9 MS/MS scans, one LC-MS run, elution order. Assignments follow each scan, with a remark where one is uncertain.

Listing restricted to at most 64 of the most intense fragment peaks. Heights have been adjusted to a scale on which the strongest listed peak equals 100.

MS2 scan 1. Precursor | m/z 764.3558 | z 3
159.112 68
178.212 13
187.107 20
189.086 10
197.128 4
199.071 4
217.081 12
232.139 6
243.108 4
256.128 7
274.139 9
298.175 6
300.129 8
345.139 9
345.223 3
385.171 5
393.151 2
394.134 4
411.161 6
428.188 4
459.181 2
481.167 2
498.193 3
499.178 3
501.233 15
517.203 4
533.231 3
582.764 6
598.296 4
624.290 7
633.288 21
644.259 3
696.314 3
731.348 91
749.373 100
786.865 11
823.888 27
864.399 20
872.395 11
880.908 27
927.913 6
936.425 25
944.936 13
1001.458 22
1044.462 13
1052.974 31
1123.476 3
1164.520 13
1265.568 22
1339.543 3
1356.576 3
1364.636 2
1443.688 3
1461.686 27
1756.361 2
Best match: SVSEQNGQPVTYHDPC(cam)FLGR, confident, 99%
Formula: C98H147N29O33S | Theoretical neutral mass: 2290.0437 Da | Observed mass: 2290.046 Da
Peak annotations: 159.112: a2, 187.107: b2, 189.086: int. SE-CO, 197.128: int. PV, 199.071: int. SE-H2O, 217.081: int. SE, 232.139: y2, 243.108: int. QN, 256.128: b3-H2O, 274.139: b3, 298.175: int. PVT, 300.129: int. QNG, 345.139: int. SEQ, 345.223: y3, 385.171: b4-H2O, 428.188: int. QNGQ, 459.181: int. SEQN, 501.233: y8^2, 517.203: int. TYHD, 582.764: y9^2, 598.296: int. PVTYH, 633.288: y10^2, 731.348: y12^2, 749.373: y6, 786.865: y13-NH3^2, 823.888: y14^2, 864.399: y7, 872.395: y15-NH3^2, 880.908: y15^2, 936.425: y16-NH3^2, 944.936: y16^2, 1001.458: y8, 1044.462: y18-NH3^2, 1052.974: y18^2, 1164.520: y9, 1265.568: y10, 1364.636: y11, 1443.688: y12-H2O, 1461.686: y12

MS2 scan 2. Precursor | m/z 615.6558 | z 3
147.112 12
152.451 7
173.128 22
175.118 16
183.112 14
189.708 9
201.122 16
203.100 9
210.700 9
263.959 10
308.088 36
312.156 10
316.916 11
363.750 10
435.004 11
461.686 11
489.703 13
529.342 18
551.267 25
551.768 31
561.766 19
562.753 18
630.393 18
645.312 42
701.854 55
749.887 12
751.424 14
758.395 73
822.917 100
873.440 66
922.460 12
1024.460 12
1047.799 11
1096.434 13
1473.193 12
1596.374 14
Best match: VTELITEFVDRHTER, probable, 90%
Formula: C80H129N23O27 | Theoretical neutral mass: 1843.9428 Da | Observed mass: 1843.946 Da
Peak annotations: 173.128: a2, 175.118: y1, 183.112: b2-H2O, 201.122: b2, 312.156: b3-H2O, 645.312: y10^2, 701.854: y11^2, 749.887: y12-NH3^2, 758.395: y12^2, 822.917: y13^2, 873.440: y14^2

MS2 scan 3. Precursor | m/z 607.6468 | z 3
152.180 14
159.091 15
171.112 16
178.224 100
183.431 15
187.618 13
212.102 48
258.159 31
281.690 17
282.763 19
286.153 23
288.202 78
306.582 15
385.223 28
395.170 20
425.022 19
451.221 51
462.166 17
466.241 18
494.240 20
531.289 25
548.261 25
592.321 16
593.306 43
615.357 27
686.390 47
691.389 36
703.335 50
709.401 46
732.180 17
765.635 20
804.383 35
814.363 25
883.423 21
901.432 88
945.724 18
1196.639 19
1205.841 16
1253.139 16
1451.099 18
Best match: QPWVVVPNPTGDQDIR, probable, 90%
Formula: C81H125N23O25 | Theoretical neutral mass: 1819.9217 Da | Observed mass: 1819.919 Da
Peak annotations: 159.091: imm(W), 212.102: int. PN, 258.159: int. WV-CO, 286.153: int. WV, 288.202: y2, 385.223: int. WVV, 395.170: b3-NH3, 451.221: y8^2, 494.240: b4-NH3, 531.289: y4, 548.261: y10-NH3^2, 592.321: b5-H2O, 593.306: b5-NH3, 691.389: b6-H2O, 703.335: y6, 709.401: b6, 804.383: y7, 883.423: y8-H2O, 901.432: y8

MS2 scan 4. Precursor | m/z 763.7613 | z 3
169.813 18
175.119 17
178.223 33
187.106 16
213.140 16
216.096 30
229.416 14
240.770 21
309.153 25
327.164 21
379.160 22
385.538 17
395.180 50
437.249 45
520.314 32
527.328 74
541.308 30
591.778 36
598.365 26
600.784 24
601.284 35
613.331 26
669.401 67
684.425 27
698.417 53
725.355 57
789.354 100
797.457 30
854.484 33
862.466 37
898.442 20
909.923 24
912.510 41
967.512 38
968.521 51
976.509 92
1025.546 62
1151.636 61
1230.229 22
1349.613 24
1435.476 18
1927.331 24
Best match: RLEVSLPGDLAIGGGGGAAAPGVVR, probable, 90%
Formula: C99H169N31O31 | Theoretical neutral mass: 2288.2601 Da | Observed mass: 2288.262 Da
Peak annotations: 175.119: y1, 527.328: y5, 598.365: y6, 669.401: y7, 698.417: b6, 797.457: y9, 854.484: y10, 967.512: b9, 968.521: y12, 1025.546: y13, 1151.636: b11

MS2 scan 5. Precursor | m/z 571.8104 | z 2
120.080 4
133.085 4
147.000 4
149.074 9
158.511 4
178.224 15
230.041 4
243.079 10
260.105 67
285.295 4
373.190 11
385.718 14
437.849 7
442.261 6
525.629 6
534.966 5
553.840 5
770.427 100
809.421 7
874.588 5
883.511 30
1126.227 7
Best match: MQLPQWLAR, probable, 90%
Formula: C52H83N15O12S | Theoretical neutral mass: 1141.6066 Da | Observed mass: 1141.606 Da
Peak annotations: 243.079: b2-NH3, 260.105: b2, 373.190: b3, 385.718: y6^2, 442.261: y7^2, 770.427: y6, 883.511: y7

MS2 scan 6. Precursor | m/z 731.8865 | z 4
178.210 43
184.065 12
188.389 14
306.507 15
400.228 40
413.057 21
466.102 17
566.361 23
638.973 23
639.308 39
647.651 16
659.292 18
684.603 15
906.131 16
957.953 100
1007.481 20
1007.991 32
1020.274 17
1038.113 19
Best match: LTAAALALSVVPGSLGSHSFWKESDPQR, possible, 60% / other, possible, 40%
Observed mass: 2923.517 Da
Peak annotations: 400.228: y3, 638.973: y17^3, 639.308: y17^3 M+1, 957.953: y17^2, 1007.481: y18^2

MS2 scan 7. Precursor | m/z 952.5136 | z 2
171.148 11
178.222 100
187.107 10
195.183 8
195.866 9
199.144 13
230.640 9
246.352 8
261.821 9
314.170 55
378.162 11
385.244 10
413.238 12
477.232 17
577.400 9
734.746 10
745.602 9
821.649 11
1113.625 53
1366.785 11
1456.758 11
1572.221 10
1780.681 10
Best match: VVDVYSQPEWTALVVAK, probable, 90%
Formula: C89H138N20O26 | Theoretical neutral mass: 1903.0091 Da | Observed mass: 1903.013 Da
Peak annotations: 171.148: a2, 199.144: b2, 314.170: b3, 385.244: a4, 413.238: b4, 477.232: int. VDVY, 1113.625: y10

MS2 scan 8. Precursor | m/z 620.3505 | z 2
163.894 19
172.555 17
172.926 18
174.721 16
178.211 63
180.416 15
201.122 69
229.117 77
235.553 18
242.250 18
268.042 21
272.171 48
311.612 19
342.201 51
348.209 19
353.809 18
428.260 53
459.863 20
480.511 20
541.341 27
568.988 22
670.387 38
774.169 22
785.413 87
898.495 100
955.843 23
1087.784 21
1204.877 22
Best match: DLLLDELGVPR, confident, 99%
Formula: C55H94N14O18 | Theoretical neutral mass: 1238.6871 Da | Observed mass: 1238.686 Da
Peak annotations: 201.122: a2, 229.117: b2, 272.171: y2, 342.201: b3, 428.260: y4, 541.341: y5, 670.387: y6, 785.413: y7, 898.495: y8

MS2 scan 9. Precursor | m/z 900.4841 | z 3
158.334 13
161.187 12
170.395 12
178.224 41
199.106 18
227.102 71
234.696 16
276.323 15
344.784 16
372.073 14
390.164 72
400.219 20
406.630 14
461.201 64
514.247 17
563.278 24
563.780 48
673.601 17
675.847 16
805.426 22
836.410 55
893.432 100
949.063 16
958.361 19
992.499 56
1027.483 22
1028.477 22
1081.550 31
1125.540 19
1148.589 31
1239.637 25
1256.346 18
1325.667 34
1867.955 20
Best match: ATGVAPQIVDEPFIIGVVGPAFSGETK, probable, 90%
Formula: C124H195N29O38 | Theoretical neutral mass: 2698.4218 Da | Observed mass: 2698.430 Da
Peak annotations: 400.219: b5, 836.410: y8, 893.432: y9, 992.499: y10, 1081.550: b11, 1148.589: y12, 1325.667: b13

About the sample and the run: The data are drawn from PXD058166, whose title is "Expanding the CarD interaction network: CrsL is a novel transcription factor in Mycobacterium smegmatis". Source species: Mycolicibacterium smegmatis. Anti-FLAG M2 resin immunoprecipitation from lysates, elution with 3x FLAG peptide, tryptic digestion; nanoLC on Acclaim PepMap100 50 cm column coupled to Orbitrap Fusion Lumos, label-free. Proteins were digested with trypsin. Peptides were fragmented with HCD and the spectra were recorded on Orbitrap Fusion Lumos.